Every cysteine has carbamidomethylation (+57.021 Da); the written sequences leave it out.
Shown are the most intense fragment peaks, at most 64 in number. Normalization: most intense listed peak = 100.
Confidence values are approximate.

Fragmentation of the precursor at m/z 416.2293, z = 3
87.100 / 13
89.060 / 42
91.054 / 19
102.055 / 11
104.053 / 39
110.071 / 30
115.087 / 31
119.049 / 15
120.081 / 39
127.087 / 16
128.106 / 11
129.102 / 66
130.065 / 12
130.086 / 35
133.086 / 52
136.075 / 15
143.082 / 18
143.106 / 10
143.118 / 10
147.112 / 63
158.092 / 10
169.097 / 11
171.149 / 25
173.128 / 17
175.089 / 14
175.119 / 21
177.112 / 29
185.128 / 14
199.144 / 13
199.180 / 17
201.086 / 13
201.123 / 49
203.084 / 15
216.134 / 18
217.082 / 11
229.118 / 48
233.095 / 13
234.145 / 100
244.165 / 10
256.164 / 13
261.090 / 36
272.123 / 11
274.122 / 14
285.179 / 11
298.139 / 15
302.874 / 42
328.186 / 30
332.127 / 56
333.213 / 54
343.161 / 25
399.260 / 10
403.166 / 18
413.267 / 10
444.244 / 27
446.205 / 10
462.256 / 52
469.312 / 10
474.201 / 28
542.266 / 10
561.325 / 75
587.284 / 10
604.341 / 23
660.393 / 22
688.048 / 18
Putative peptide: AAMEALVVEVSK [secure]
Mods: none
Intensity explained: 48%
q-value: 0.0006
Taxon: Mus musculus
Precursor neutral mass: 1245.666 Da
Peak labels:
* 102.055 = immonium E
* 104.053 = immonium M
* 115.087 = a2
* 129.102 = y1-18
* 130.086 = y1-17
* 143.082 = b2
* 147.112 = y1
* 216.134 = y2-18
* 234.145 = y2
* 274.122 = b3
* 328.186 = internal VVE
* 332.127 = internal AME
* 333.213 = y3
* 403.166 = b4
* 444.244 = y4-18
* 446.205 = a5
* 462.256 = y4
* 474.201 = b5
* 561.325 = y5
* 587.284 = b6
* 660.393 = y6

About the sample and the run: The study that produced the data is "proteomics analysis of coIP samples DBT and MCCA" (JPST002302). The origin of the sample is Mus musculus. Conditions of this sample: genotype: wild type; treatment: IgG control pull-down. Digest: trypsin. Acquisition details: instrument Q Exactive, fragmentation HCD.